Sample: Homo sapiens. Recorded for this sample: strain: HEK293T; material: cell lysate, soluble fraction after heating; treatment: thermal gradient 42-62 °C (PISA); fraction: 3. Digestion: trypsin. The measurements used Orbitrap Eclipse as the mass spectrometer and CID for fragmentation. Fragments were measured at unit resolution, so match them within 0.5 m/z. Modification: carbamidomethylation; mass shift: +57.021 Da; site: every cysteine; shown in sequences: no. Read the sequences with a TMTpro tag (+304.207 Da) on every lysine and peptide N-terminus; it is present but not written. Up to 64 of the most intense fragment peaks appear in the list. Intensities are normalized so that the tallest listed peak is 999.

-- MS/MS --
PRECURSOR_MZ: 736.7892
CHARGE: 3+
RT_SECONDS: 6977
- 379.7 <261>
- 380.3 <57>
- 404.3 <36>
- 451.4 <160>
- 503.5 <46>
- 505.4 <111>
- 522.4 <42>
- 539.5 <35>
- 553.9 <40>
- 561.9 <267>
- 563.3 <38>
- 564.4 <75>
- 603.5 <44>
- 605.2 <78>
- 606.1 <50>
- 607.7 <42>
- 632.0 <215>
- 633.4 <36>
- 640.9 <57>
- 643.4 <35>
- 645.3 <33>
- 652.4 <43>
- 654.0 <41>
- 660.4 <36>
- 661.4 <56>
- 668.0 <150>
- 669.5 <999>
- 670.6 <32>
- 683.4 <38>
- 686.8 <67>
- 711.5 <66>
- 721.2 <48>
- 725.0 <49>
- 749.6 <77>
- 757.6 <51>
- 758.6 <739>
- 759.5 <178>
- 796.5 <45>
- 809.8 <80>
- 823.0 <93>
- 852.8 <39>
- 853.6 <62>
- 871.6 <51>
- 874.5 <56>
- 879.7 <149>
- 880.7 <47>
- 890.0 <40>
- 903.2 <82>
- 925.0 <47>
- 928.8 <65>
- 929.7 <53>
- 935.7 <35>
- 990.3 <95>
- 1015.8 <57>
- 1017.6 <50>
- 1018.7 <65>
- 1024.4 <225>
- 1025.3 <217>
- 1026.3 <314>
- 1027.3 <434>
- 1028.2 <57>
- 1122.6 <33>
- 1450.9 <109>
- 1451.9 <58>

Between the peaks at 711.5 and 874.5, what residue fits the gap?
The difference is 163.0, which corresponds to tyrosine (Y), residue mass 163.1.

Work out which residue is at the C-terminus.
Lysine (K).

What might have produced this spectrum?
VVNGKVEYFLK
Probability correct: 99%
Lower-ranked matches: none in contention

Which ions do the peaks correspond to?
b1	404.3
y1	451.4
b2	503.5
b5^2	553.9
y2	564.4
b6^2	603.5
b7^2	668.0
y3	711.5
b8^2	749.6
y8^2	796.5
b9^2	823.0
y9^2	853.6
y4	874.5
b10^2	879.7
y10^2	903.2

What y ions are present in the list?
y1, y2, y3, y4, y8, y9 and y10.